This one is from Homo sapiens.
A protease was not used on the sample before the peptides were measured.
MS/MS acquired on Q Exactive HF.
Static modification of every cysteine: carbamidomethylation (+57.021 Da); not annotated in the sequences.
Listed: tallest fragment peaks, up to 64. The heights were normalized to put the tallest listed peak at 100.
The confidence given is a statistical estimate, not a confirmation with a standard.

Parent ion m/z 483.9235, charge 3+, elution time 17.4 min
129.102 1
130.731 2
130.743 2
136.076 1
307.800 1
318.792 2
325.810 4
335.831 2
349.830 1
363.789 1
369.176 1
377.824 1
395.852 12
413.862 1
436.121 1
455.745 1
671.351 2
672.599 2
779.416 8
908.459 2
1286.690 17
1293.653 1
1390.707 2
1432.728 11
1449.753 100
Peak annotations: y6 = 779.416, y7 +E = 908.459, y10 +KQE = 1293.653, b5 = 671.351, precursor = 1449.753, Imm-Y = 136.076
Proposed peptide: RKQEEERGRVY
Reliability: fairly confident
Explained intensity: 63%
Bonds covered: 3 of 10
Protein: Cytospin-A (SPECC1L, Q69YQ0)
Protein's organism: Homo sapiens